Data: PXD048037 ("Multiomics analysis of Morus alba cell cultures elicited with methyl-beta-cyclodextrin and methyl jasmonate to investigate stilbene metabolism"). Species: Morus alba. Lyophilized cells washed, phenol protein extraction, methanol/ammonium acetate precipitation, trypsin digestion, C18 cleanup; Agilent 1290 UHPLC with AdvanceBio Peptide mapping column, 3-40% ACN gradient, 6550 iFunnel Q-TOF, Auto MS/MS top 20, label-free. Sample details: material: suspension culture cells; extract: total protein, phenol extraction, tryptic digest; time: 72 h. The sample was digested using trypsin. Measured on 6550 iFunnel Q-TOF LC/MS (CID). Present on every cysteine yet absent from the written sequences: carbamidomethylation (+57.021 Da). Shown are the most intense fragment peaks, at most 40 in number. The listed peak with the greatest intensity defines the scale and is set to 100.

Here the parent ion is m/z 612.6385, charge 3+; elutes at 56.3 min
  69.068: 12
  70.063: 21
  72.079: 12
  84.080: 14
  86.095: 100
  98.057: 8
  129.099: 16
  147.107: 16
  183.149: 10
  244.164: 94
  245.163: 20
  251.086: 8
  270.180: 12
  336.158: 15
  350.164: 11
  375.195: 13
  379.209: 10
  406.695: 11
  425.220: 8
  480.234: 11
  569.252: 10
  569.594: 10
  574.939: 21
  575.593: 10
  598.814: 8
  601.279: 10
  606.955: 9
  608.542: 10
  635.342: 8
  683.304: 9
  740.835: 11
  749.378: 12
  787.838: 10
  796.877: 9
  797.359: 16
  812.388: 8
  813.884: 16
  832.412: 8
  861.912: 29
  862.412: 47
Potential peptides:
1. IPTAHYEFGANYIDPK 90%
PTMs: none | Formula: C86H122N20O25 | Calculated mass: 1834.8890 Da | Precursor mass error: +2.5 ppm | Backbone bonds with an ion: 6 of 15 | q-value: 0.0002 | Neutral mass: 1834.894 Da | Residues the ladder does not order: P2-E7, G9-A10, Y12-D14, P15-K16
Peaks accounted for:
* 244.164 = y(2)
* 635.342 = y(5)
* 749.378 = y(6)
* 375.195 = y(6)++
* 861.912 = y(15)++
* 574.939 = y(15)+++
* 812.388 = b(7)
* 406.695 = b(7)++
* 480.234 = b(8)++
* 601.279 = b(11)++
* 796.877 = b(14)++
* 183.149 = a(2)
* 606.955 = precursor-NH3+++
* 70.063 = P immonium
* 84.080 = K-NH3 immonium
* 86.095 = L/I immonium
* 862.412 = y(15)++ iso1